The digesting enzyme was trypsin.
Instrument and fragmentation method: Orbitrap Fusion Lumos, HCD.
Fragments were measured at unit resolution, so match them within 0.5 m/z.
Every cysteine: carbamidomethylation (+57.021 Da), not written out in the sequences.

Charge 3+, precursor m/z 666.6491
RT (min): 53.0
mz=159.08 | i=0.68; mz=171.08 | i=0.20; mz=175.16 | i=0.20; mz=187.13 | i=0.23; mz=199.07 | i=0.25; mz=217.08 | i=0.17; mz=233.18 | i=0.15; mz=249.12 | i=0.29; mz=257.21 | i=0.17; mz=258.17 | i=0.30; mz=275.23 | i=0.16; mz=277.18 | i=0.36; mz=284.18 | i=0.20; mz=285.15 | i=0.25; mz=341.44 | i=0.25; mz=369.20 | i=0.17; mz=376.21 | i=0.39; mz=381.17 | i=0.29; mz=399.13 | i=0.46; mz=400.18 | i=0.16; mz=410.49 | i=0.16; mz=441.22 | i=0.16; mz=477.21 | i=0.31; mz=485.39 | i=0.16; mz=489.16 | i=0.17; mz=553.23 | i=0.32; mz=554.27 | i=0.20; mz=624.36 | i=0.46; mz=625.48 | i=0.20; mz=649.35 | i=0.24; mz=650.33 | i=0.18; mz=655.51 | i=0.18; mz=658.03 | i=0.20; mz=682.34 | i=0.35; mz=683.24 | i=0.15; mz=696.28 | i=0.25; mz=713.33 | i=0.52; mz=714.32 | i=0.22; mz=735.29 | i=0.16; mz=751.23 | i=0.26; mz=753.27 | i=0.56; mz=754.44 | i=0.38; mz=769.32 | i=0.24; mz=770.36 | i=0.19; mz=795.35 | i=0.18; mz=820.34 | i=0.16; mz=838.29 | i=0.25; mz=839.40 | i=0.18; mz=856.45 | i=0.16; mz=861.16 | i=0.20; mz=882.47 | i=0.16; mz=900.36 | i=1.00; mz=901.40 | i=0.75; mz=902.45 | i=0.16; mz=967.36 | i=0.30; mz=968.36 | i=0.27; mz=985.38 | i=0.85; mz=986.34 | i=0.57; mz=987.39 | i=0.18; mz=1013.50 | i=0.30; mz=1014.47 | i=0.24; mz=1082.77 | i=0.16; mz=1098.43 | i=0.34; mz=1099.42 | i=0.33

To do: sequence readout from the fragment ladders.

For the precursor at m/z 666.6491 in charge state 3+, the neutral mass is 1996.925 Da.

Here is the y series, read from the C-terminus and starting from water plus a proton (19.018):
y2 275.23: +256.21 = maybe K/Q + K/Q
y3 376.21: +100.98 = T
y4 477.21: +101.00 = T
y5 624.36: +147.15 = F
y6 753.27: +128.91 = E
y7 900.36: +147.09 = F
y8 1013.50: +113.14 = L/I
From the last y ion up to MH+: 984.43 = a gap that this step does not resolve

b series (read from the N-terminus; start 1.007, a proton):
b2 285.15: +284.14 = perhaps F + H, or H + M(+15.99), or K/Q + R (order unknown)
b3 399.13: +113.98 = N
b5 553.23: +154.10 = perhaps G + P (order unknown)
b6 682.34: +129.11 = E
b7 769.32: +86.98 = S
b8 856.45: +87.13 = S
b9 985.38: +128.93 = E
b10 1098.43: +113.05 = L/I

So far the sequence reads (284.14 Da)N(154.10 Da)ESSELFEFTT(256.21 Da), with masses in place of the unread parts. L = Leu or Ile.

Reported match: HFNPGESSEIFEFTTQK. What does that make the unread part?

- HF: calculated 284.127, observed 284.14
- PG: calculated 154.074, observed 154.10
- QK: calculated 256.154, observed 256.21
Its calculated mass is 1996.917 Da, and the precursor gives 1996.925.

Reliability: confident, 99%
Ions assigned:
| m/z | ion |
|---|---|
| 257.21 | a2 or y2-H2O |
| 258.17 | y2-NH3 |
| 275.23 | y2 |
| 277.18 | b5(2+) |
| 285.15 | b2 |
| 376.21 | y3 |
| 381.17 | b3-H2O |
| 399.13 | b3 |
| 400.18 | b3 M+1 |
| 477.21 | y4 |
| 553.23 | b5 |
| 624.36 | y5 |
| 625.48 | y5 M+1 |
| 682.34 | b6 |
| 683.24 | b6 M+1 |
| 753.27 | y6 |
| 769.32 | b7 |
| 838.29 | b8-H2O |
| 856.45 | b8 |
| 900.36 | y7 |
| 967.36 | b9-H2O |
| 985.38 | b9 |
| 986.34 | b9 M+1 |
| 1013.50 | y8 |
| 1014.47 | y8 M+1 |
| 1098.43 | b10 |